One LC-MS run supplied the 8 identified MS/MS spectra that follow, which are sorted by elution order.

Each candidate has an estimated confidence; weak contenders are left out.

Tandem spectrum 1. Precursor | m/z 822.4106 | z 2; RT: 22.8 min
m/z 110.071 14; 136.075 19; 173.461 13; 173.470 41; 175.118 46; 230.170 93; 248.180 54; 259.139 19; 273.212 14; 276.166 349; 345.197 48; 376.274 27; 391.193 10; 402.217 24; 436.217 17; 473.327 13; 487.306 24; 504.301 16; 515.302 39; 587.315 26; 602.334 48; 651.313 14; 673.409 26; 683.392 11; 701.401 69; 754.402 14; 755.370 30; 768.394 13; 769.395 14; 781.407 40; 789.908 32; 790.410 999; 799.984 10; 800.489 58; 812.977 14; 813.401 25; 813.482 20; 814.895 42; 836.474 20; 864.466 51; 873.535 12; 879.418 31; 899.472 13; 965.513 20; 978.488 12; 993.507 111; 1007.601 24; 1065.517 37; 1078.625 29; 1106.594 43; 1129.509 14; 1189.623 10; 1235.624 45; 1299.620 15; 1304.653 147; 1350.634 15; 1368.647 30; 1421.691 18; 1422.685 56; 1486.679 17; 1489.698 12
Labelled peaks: 136.075 imm(Y) | 175.118 y1 | 230.170 tag ion | 259.139 y2-NH3 | 276.166 y2 | 345.197 b1 | 391.193 y3 | 402.217 b2 | 487.306 a3 | 515.302 b3 | 587.315 y5-CH4SO | 602.334 b4 | 651.313 y5 | 673.409 a5 | 683.392 b5-H2O | 701.401 b5 | 790.410 parent-CH4SO 2+ | 813.401 parent-H2O 2+ | 836.474 a6 | 864.466 b6 | 879.418 y7-CH4SO | 965.513 a7 | 978.488 y8-CH4SO | 993.507 b7 | 1065.517 y9-CH4SO | 1106.594 b8 | 1129.509 y9 | 1189.623 b9-CH4SO | 1235.624 b9-H2O | 1299.620 y11 | 1304.653 b10-CH4SO | 1350.634 b10-H2O | 1368.647 b10
Candidate sequences:
* (tmt)-DGLSVYELM(ox)DTR, 99%
Modifications: a TMT 6/10/11-plex tag on the N-terminus and oxidation on M9

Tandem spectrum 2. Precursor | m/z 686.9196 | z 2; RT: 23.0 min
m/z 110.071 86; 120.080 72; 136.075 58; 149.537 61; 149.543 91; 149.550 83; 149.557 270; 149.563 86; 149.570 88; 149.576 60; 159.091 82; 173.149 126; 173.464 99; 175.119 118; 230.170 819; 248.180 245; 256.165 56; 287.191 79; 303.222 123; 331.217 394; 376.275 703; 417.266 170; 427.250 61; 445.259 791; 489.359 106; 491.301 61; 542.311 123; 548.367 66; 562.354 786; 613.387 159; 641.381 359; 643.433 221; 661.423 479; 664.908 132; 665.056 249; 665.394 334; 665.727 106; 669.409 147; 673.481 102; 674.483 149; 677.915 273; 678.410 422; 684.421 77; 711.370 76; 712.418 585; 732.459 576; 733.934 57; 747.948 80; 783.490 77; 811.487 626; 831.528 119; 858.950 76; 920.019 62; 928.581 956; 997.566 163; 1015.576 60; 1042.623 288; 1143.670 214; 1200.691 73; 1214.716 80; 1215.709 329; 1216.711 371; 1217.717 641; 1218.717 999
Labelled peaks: 159.091 imm(W) | 230.170 tag ion | 303.222 a1 | 331.217 b1 | 376.275 y1 | 417.266 a2 | 427.250 b2-H2O | 445.259 b2 | 542.311 b3 | 562.354 y2 | 613.387 a4 | 641.381 b4 | 661.423 y3 | 677.915 parent-H2O 2+ | 678.410 parent-NH3 2+ | 684.421 a5 | 712.418 b5 | 732.459 y4 | 783.490 a6 | 811.487 b6 | 831.528 y5 | 928.581 y6 | 997.566 b7 | 1042.623 y7
Candidate sequences:
* (tmt)-TNPVAVWK(tmt), 99%
Modifications: a TMT 6/10/11-plex tag on the N-terminus and a TMT 6/10/11-plex tag on K8

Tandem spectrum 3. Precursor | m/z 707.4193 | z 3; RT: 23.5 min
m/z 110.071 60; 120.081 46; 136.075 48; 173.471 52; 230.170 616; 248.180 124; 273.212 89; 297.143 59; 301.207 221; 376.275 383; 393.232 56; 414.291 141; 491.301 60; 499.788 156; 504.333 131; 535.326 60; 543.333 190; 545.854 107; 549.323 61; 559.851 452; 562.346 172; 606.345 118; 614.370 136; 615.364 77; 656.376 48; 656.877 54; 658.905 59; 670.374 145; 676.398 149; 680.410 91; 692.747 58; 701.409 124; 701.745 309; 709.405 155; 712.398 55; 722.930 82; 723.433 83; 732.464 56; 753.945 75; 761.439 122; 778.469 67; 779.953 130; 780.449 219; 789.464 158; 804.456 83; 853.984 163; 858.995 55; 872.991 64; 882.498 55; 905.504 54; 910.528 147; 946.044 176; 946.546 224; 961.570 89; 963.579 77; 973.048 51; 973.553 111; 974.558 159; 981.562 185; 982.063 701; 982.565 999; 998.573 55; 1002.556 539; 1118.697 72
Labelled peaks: 120.081 imm(F) | 230.170 tag ion | 273.212 a1 | 301.207 b1 | 376.275 y1 | 414.291 b2 | 543.333 b3 | 559.851 b6 2+ | 614.370 b4 | 658.905 b8 2+ | 676.398 y3 | 680.410 y7 2+ | 701.409 parent-H2O 3+ | 701.745 parent-NH3 3+ | 722.930 b9 2+ | 723.433 b9 2+ iso1 | 753.945 y8 2+ | 761.439 b5 | 779.953 b10 2+ | 780.449 b10 2+ iso1 | 789.464 y9 2+ | 804.456 y4 | 853.984 y10 2+ | 872.991 b11 2+ | 905.504 y5 | 910.528 y11 2+ | 1002.556 y6 | 1118.697 b6
Candidate sequences:
* (tmt)-AIEAFK(tmt)PTQNWK(tmt), 99%
Modifications: a TMT 6/10/11-plex tag on the N-terminus, a TMT 6/10/11-plex tag on K6 and a TMT 6/10/11-plex tag on K12

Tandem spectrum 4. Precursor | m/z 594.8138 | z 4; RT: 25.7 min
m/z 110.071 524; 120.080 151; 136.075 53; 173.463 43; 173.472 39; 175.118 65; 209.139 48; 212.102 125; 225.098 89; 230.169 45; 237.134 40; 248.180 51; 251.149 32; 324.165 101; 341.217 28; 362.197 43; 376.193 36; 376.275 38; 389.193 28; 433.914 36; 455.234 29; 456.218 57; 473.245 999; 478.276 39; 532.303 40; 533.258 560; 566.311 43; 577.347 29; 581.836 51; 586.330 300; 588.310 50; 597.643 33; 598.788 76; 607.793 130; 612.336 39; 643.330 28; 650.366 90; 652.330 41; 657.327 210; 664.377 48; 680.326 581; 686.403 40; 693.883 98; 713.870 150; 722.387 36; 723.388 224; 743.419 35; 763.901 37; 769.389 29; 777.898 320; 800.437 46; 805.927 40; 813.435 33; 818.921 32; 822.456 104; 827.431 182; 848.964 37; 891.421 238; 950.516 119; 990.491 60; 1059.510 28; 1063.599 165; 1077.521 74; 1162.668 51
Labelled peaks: 110.071 imm(H) | 120.080 imm(F) | 175.118 y1 | 209.139 HV-CO internal | 212.102 PN internal | 225.098 SH internal | 230.169 tag ion | 237.134 HV internal | 251.149 HL internal | 324.165 VSH internal | 341.217 VIQ internal | 362.197 y6 2+ | 376.193 y3 | 433.914 y11 3+ | 455.234 y4-H2O | 456.218 y4-NH3 | 473.245 y4 | 478.276 HVIQ internal | 532.303 y9 2+ | 533.258 b3 | 566.311 y15 3+ | 581.836 y10 2+ | 586.330 y5 | 597.643 b14 3+ | 598.788 b9-H2O 2+ | 607.793 b9 2+ | 650.366 y11 2+ | 652.330 a4 | 657.327 b10 2+ | 680.326 b4 | 693.883 y12 2+ | 713.870 b11 2+ | 723.388 y6 | 743.419 y13 2+ | 769.389 b12-NH3 2+ | 777.898 b12 2+ | 800.437 y14 2+ | 818.921 b13-NH3 2+ | 822.456 y7 | 827.431 b13 2+ | 848.964 y15 2+ | 891.421 b6 | 950.516 y8 | 990.491 b7 | 1059.510 b8-H2O | 1063.599 y9 | 1077.521 b8 | 1162.668 y10
Candidate sequences:
* (tmt)-GMDFPNVSHVIQVHLPSNR, 99%
Modifications: a TMT 6/10/11-plex tag on the N-terminus

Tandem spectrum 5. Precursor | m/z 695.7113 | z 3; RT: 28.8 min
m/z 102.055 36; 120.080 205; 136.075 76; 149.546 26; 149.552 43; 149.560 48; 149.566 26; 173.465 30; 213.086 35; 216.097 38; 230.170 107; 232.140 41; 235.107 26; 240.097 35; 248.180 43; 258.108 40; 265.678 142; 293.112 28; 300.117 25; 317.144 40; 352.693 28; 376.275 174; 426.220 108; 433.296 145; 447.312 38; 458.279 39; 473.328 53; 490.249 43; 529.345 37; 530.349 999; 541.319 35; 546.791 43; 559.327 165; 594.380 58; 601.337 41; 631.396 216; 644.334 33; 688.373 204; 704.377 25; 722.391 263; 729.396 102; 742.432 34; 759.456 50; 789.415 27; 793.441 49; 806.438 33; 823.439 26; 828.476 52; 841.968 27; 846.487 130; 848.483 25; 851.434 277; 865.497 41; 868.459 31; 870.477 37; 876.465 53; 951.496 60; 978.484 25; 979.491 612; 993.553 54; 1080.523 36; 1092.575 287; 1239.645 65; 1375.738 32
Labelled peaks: 102.055 imm(E) | 120.080 imm(F) | 136.075 imm(Y) | 216.097 SQ internal | 230.170 tag ion | 235.107 FS internal | 240.097 EQ-H2O internal | 258.108 EQ internal | 265.678 y3 2+ | 293.112 YE internal | 317.144 SQT internal | 376.275 y1 | 433.296 y2 | 458.279 b2 | 530.349 y3 | 541.319 b3-H2O | 559.327 b3 | 631.396 y4 | 704.377 b4-H2O | 722.391 b4 | 742.432 y5-NH3 | 759.456 y5 | 823.439 a5 | 828.476 y6-H2O | 846.487 y6 | 851.434 b5 | 951.496 a6 | 979.491 b6 | 993.553 y7 | 1092.575 b7 | 1239.645 b8
Candidate sequences:
* (tmt)-DLTYEQLFSQTPGK(tmt), 99%
Modifications: a TMT 6/10/11-plex tag on the N-terminus and a TMT 6/10/11-plex tag on K14

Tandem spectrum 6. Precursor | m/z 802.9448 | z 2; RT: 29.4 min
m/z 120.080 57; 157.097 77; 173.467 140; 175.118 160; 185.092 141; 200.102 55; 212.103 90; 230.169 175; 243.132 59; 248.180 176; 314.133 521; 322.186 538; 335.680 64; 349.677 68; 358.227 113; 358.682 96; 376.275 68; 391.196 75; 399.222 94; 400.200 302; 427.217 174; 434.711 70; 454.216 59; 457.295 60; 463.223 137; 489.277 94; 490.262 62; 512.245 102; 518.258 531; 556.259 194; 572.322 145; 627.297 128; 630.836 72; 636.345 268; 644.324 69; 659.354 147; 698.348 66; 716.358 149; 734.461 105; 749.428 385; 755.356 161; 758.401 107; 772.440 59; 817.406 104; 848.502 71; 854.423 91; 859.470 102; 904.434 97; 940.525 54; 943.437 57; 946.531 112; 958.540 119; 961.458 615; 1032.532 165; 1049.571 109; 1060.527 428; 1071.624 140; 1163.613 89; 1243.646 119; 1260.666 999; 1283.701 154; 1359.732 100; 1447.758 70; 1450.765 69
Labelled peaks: 120.080 imm(F) | 175.118 y1 | 230.169 tag ion | 322.186 y2 | 358.227 b2 | 457.295 b3 | 659.354 b5 | 772.440 b6 | 859.470 b7 | 940.525 b8-H2O | 946.531 y8 | 958.540 b8 | 1071.624 b9 | 1283.701 b11
Candidate sequences:
* (tmt)-GAVSDLSVLPDFR, 99%
Modifications: a TMT 6/10/11-plex tag on the N-terminus

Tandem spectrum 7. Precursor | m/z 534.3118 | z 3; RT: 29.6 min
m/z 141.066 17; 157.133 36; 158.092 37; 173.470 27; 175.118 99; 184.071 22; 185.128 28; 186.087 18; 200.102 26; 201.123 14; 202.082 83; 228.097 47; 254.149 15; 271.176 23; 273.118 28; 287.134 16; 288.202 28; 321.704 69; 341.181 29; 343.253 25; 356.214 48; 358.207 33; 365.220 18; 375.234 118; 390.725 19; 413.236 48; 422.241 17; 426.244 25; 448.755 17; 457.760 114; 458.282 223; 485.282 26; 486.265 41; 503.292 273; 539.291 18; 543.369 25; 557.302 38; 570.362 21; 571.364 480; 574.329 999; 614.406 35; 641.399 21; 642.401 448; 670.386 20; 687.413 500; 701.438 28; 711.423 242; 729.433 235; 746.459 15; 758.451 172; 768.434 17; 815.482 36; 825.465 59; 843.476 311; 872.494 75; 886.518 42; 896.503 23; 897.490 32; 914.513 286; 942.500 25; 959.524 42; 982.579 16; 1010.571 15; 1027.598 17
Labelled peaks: 157.133 LA-CO internal | 158.092 y1-NH3 | 175.118 y1 | 184.071 SN-H2O internal | 185.128 LA internal | 186.087 NA internal | 200.102 AQ internal | 201.123 SL internal | 202.082 SN internal | 271.176 y2-NH3 | 273.118 ASN internal | 287.134 AQS internal | 288.202 y2 | 343.253 b1 | 358.207 y3-NH3 | 375.234 y3 | 458.282 b2 | 485.282 y4-H2O | 486.265 y4-NH3 | 503.292 y4 | 543.369 a3 | 557.302 y5-NH3 | 571.364 b3 | 574.329 y5 | 614.406 a4 | 642.401 b4 | 670.386 y6-NH3 | 687.413 y6 | 701.438 a5 | 711.423 b5-H2O | 729.433 b5 | 758.451 y7 | 815.482 a6 | 825.465 b6-H2O | 843.476 b6 | 872.494 y8 | 886.518 a7 | 896.503 b7-H2O | 897.490 b7-NH3 | 914.513 b7 | 942.500 y9-NH3 | 959.524 y9 | 1010.571 b8-NH3 | 1027.598 b8
Candidate sequences:
* (tmt)-LDLASNALAQSLR, 99%
Modifications: a TMT 6/10/11-plex tag on the N-terminus

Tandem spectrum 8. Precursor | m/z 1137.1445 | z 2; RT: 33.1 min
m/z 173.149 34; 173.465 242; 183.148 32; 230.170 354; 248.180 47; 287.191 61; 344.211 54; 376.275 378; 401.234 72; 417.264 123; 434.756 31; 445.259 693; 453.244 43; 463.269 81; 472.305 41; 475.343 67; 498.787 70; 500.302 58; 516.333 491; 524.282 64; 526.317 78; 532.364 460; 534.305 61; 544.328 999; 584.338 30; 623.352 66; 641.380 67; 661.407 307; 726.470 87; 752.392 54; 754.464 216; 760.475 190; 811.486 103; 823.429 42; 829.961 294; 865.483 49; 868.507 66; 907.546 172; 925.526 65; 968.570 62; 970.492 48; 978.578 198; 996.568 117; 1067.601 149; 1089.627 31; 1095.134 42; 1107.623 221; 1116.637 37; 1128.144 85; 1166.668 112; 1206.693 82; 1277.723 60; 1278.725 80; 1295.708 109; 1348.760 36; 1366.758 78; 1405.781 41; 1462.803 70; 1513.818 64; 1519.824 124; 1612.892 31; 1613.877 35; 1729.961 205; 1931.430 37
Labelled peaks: 230.170 tag ion | 287.191 b1 | 344.211 b2 | 376.275 y1 | 417.264 a3 | 445.259 b3 | 453.244 PLGGGA internal | 475.343 y2 | 516.333 a4 | 526.317 b4-H2O | 532.364 y3 | 544.328 b4 | 641.380 b5 | 661.407 y4 | 726.470 a6 | 754.464 b6 | 760.475 y5 | 811.486 b7 | 865.483 y16 2+ | 868.507 b8 | 907.546 y6 | 925.526 b9 | 968.570 a10 | 978.578 y7 | 996.568 b10 | 1067.601 b11 | 1107.623 y8 | 1128.144 parent-H2O 2+ | 1166.668 b12 | 1206.693 y9 | 1277.723 y10 | 1278.725 y10 iso1 | 1295.708 b13 | 1348.760 y11 | 1366.758 b14 | 1405.781 y12 | 1462.803 y13 | 1513.818 b15 | 1519.824 y14 | 1612.892 b16 | 1729.961 y16
Candidate sequences:
* (tmt)-GGTVPLGGGAAVEAFVEGVK(tmt), 99%
Modifications: a TMT 6/10/11-plex tag on the N-terminus and a TMT 6/10/11-plex tag on K20

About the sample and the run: The biological material was derived from Thermochaetoides thermophila. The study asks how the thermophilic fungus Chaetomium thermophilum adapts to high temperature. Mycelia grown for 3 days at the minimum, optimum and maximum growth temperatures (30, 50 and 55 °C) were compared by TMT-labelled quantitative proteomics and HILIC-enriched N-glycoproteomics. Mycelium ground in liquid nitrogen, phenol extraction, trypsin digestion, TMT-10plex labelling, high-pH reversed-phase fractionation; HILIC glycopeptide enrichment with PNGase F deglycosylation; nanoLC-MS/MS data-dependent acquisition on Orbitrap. Experimental condition: strain: CGMCC 3.17990; material: mycelium; medium: CCM medium; time: 3 days growth; temperature: 30, 50 and 55 °C mixed in one TMT set; fraction: 6. Digestion was done with trypsin. The fragmentation method was HCD, and the measurements were made on Q Exactive Plus.